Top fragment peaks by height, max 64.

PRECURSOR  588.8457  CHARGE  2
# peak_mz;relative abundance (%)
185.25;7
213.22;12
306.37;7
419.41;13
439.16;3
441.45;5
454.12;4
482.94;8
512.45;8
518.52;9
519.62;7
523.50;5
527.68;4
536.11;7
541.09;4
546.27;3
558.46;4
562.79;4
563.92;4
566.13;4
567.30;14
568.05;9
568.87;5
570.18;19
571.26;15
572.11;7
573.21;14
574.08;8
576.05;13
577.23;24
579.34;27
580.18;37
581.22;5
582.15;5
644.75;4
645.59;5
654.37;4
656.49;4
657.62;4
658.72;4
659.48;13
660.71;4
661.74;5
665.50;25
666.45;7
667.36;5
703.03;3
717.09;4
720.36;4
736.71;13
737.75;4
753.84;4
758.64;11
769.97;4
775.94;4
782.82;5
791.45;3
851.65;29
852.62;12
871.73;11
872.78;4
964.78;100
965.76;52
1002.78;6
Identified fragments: 306.37 y2 +MR | 419.41 y3 +L | 518.52 y4 +V | 665.50 y5 +F | 736.71 y6 +A | 851.65 y7 +D | 964.78 y8 +L | 482.94 y8^2+ | 213.22 b2 +LV | 441.45 b4 +LD | 512.45 b5 +A | 659.48 b6 +F | 758.64 b7 +V | 871.73 b8 +L | 1002.78 b9 +M | 185.25 a2 | 580.18 precursor-H2O^2+ | 666.45 y5 M+1 | 737.75 y6 M+1 | 852.62 y7 M+1 | 872.78 b8 M+1 | 965.76 y8 M+1
Ranked matches:
1. LVLDAFVLMR | near certain, 99%
PTMs: none | Molecular formula: C55H93N13O13S | Monoisotopic mass: 1175.6737 Da | Precursor error: +2.7 ppm | Cleavages seen: 8 of 9 | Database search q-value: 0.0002 | Residues whose order the peaks leave open: L1-V2

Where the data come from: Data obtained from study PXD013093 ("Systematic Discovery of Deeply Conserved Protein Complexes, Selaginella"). Species sampled: Selaginella moellendorffii. Sample conditions: run type: fraction series; material: green tissue; extract: native protein extract, size exclusion chromatography; fraction: SEC fraction 23. The sample was digested using trypsin. The measurements were made on Orbitrap Fusion Lumos. Expect fragment mass errors of up to 0.5 m/z.